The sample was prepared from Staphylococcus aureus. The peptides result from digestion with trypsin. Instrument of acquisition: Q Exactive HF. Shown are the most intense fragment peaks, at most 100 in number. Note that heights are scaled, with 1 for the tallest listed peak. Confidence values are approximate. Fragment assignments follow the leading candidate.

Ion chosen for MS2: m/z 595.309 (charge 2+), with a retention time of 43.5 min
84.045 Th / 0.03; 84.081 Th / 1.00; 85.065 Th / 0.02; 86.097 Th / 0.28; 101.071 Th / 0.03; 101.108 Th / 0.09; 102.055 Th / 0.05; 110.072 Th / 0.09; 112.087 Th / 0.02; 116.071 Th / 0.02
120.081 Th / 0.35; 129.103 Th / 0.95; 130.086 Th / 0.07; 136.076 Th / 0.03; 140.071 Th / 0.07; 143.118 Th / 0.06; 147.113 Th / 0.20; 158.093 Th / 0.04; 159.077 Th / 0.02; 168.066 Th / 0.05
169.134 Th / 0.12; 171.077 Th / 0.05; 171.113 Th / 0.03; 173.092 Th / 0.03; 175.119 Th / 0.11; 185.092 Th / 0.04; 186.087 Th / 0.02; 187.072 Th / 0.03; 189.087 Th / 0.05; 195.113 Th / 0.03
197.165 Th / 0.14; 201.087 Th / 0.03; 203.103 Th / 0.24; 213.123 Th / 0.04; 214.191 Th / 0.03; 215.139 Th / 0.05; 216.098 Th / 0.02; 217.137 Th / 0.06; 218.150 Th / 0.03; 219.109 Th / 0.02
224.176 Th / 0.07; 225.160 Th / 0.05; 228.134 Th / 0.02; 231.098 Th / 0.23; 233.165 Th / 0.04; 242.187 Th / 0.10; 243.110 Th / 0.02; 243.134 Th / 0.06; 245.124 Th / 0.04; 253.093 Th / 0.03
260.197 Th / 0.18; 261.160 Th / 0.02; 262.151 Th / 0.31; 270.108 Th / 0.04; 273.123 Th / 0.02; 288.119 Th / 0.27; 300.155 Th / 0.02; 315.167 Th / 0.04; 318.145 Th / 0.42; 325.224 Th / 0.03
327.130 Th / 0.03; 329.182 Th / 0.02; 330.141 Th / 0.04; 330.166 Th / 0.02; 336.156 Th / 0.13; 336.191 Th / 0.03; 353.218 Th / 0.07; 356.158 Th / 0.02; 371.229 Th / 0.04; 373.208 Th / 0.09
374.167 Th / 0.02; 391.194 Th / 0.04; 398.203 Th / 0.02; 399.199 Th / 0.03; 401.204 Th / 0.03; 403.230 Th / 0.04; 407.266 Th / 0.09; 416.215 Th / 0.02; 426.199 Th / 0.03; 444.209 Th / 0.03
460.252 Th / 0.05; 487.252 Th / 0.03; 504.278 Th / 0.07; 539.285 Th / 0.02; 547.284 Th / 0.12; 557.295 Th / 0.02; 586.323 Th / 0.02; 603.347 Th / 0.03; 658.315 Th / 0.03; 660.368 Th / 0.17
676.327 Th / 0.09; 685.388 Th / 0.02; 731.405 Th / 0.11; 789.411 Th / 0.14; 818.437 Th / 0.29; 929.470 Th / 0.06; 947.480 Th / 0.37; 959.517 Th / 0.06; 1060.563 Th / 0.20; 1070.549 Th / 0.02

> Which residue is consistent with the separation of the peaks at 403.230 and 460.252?
The two peaks differ by 57.022; this matches glycine (G), residue mass 57.021.

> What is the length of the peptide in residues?
12 amino acid residues.

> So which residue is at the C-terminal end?
K (lysine).

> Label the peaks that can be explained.
84.045  imm(E-H2O)
84.081  imm(K-NH3)
86.097  imm(L/I)
101.071  imm(Q)
101.108  imm(K)
102.055  imm(E)
129.103  y1-H2O
130.086  y1-NH3
147.113  y1
203.103  a2
218.150  y2
231.098  b2
243.110  internal GGQ
270.108  b3-H2O
288.119  b3
300.155  internal EGI
329.182  y3-NH3
330.141  internal SGGQ
330.166  internal IES
373.208  a4
401.204  b4
403.230  y4
460.252  y5
547.284  y6
658.315  y7-H2O
676.327  y7
789.411  y8
959.517  y10
1070.549  y11-H2O

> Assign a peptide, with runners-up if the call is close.
TEGIIESGGQAK
Confidence in the match: secure
Probable second peptide in the scan: KLESAGVIESR (2+), giving y1 175.119, b2 242.187, y2 262.151, b3 371.229, y3 391.194, y4 504.278, b6 586.323, y5 603.347, y6 660.368, b7 685.388, y7 731.405, y8 818.437, y9 947.480, y10 1060.563